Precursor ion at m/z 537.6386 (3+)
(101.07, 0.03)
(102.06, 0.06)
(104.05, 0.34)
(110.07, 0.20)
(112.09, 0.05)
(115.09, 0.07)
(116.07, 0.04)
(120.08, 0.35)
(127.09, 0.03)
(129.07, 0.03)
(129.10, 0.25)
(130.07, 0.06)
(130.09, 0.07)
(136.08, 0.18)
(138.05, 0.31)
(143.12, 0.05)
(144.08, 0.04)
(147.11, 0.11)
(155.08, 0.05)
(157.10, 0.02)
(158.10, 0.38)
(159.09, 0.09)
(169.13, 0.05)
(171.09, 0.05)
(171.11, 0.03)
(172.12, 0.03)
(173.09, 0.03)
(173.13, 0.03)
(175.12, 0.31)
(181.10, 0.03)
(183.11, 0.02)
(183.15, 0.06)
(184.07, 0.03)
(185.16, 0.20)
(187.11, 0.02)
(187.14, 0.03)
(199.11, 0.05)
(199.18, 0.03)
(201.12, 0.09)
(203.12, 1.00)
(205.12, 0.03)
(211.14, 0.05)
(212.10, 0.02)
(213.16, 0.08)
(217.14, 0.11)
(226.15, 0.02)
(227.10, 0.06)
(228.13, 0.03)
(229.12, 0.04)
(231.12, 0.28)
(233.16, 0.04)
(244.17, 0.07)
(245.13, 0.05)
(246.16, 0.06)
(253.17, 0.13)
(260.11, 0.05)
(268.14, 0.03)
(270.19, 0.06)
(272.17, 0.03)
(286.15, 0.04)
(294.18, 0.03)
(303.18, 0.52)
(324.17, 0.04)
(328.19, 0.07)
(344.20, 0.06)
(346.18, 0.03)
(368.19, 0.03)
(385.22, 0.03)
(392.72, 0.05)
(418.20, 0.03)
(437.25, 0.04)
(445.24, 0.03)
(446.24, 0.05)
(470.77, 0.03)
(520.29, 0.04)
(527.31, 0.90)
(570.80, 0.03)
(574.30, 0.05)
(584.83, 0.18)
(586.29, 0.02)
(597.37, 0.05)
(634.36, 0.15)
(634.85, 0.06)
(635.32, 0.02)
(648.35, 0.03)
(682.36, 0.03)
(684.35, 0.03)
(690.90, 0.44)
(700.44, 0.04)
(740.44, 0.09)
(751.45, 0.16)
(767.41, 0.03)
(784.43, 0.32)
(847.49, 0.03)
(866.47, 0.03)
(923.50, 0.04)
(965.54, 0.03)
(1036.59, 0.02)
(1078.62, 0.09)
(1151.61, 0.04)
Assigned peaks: 101.07 [internal GA-CO] | 104.05 [imm. M] | 112.09 [imm. R-NH3] | 129.07 [internal GA] | 129.10 [internal GV-CO] | 143.12 [internal IG-CO] | 157.10 [internal GV] | 171.11 [internal IG] | 175.12 [y1+] | 183.15 [internal PI-CO] | 185.16 [internal VL-CO] | 201.12 [internal DL-CO] | 203.12 [a2+] | 211.14 [internal PI] | 213.16 [internal VL] | 229.12 [internal DL] | 231.12 [b2+] | 246.16 [y2+] | 270.19 [internal LR] | 286.15 [y3-NH3+] | 303.18 [y3+] | 344.20 [b3+] | 385.22 [internal DLR] | 392.72 [y8++] | 418.20 [y4+] | 470.77 [y9++] | 527.31 [y10++] | 574.30 [y6+] | 584.83 [y11++] | 634.36 [y12++] | 690.90 [y13++] | 740.44 [y14++] | 767.41 [y8-NH3+] | 784.43 [y8+] | 923.50 [y9-NH3+] | 1036.59 [y10-NH3+] | 1151.61 [y11-NH3+]
Interpretation: MVLVDLRPIGVDGAR (confident)
Modified residues: none; Elemental formula: C70H123N21O20S; Calculated mass: 1609.8974 Da; Explained intensity: 59%; Protein match: Serine hydroxymethyltransferase, cytosolic (for, P34898); Organism: Neurospora crassa; Measured neutral mass: 1609.894 Da; Termini: one end was not made by the enzyme; Residues the ladder does not order: P8-I9, G10-V11

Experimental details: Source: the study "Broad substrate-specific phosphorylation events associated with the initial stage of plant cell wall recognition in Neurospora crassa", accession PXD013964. Derived from Neurospora crassa. Conditions of this sample: strain: FGSC 2489; genotype: wild type; medium: Vogel's salts, pre-grown on 2% sucrose; treatment: glucomannodextrins; dose: 2 mM; time: 2 minute. Digestion protease: trypsin. Measurements were performed with Q Exactive as the instrument.